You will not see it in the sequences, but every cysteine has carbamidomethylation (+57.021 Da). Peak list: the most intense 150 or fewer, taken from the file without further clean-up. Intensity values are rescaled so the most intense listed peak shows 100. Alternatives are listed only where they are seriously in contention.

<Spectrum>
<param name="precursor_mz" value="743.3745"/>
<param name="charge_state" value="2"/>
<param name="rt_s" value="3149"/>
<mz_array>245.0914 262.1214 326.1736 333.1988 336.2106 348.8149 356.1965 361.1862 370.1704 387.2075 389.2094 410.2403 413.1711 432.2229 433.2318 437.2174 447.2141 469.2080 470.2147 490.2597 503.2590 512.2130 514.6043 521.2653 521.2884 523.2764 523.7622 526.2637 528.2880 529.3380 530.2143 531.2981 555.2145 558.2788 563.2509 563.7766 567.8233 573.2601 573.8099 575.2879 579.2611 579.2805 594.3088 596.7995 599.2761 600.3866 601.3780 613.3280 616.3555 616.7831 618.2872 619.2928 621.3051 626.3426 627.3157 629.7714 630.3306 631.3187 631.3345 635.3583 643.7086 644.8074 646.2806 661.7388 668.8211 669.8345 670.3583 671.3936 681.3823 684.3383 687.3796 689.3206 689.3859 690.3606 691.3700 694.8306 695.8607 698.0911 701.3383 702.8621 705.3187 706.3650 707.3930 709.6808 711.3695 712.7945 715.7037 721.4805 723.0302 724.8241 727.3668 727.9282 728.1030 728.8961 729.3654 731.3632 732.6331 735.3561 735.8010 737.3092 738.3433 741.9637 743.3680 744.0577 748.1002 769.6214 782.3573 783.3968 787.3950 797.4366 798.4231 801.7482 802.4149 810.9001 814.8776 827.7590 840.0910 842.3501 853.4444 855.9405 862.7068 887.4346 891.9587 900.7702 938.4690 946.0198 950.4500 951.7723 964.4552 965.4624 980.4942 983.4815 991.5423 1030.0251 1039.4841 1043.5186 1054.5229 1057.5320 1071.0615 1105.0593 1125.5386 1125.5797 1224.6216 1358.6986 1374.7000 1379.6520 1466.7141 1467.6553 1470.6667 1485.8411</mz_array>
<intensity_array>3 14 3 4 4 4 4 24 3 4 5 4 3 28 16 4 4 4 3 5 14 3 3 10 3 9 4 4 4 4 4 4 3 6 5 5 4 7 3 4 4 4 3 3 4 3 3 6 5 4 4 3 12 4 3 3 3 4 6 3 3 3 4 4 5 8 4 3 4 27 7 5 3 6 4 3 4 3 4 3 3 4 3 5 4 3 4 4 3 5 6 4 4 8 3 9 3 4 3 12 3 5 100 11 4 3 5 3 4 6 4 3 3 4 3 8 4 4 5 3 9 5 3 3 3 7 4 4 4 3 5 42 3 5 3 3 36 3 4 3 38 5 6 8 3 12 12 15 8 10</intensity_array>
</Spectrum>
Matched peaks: no ion series assigned
Match: none found
Measured neutral mass: 1484.734 Da

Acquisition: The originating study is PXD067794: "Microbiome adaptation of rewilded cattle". The sample material stems from Bos taurus. Sample details: material: feces; setting: rewilded free-ranging herd, forest and coastal foraging; extract: microbial cell protein, in-gel tryptic digest. Cleaved with trypsin. The instrument was timsTOF Pro.